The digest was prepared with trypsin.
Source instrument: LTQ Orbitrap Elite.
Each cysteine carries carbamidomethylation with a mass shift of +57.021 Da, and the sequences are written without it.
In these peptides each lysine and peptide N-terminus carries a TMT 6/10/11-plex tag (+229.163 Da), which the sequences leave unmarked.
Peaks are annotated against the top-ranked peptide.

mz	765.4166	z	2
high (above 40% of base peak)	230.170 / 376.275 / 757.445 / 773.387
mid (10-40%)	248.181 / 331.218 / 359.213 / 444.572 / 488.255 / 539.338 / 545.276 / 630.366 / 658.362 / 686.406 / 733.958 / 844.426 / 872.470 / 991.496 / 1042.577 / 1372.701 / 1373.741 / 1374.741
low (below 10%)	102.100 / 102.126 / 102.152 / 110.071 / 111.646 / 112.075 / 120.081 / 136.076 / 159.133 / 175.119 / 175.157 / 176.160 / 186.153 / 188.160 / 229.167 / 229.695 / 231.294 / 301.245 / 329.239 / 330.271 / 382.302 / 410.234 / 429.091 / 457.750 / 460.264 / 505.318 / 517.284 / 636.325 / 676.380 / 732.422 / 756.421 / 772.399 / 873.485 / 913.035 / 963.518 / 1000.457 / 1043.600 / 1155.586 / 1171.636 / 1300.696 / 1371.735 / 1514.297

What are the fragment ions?
y1 at 376.275, y2 at 539.338, y3 at 686.406, y4 at 757.445, y5 at 872.470, y7 at 1042.577, b1 at 359.213, b2 at 488.255, b3 at 545.276, b4 at 658.362, b5 at 773.387, b6 at 844.426, b7 at 991.496, a1 at 331.218, a2 at 460.264, a3 at 517.284, a4 at 630.366, Imm-F at 120.081, Imm-Y at 136.076, cleaved tag at 230.170

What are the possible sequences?
EEGLN[Deamidated]AFYK
Chance of being right: 99%

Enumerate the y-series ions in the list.
y1, y2, y3, y4, y5 and y7.

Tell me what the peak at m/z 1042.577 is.
It is y7 at m/z 1042.577: the last 7 residues (GLNAFYK), charge 1+.

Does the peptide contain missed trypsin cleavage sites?
No missed sites.

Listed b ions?
b1, b2, b3, b4, b5, b6 and b7.